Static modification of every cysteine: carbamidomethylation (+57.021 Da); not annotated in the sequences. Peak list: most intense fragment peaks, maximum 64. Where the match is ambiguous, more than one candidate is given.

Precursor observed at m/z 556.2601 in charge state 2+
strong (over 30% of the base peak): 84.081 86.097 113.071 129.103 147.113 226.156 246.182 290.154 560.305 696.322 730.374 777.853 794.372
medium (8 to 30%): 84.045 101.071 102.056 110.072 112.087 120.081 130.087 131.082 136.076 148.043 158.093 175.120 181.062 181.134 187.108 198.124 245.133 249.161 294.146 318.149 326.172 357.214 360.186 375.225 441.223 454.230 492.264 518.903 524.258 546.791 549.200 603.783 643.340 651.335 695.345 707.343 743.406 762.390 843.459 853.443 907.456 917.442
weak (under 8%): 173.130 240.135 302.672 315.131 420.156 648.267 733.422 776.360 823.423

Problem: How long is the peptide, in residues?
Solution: Peptide length = 9 residues.

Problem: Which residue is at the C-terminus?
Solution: R, arginine.

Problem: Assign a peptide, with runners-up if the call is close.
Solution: M[Oxidation]GIEFN[Deamidated]LN[Deamidated]R [0.99]

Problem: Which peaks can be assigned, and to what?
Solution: y6 (794.372), Imm-L/I (86.097), y1 (175.120), y7 (907.456), Imm-E (102.056), precursor-CH4SO++ (524.258), Imm-F (120.081), b3 (318.149), Imm-E-H2O (84.045), Imm-R-NH3 (112.087), y7++ (454.230), y1-NH3 (158.093), y6-H2O (776.360)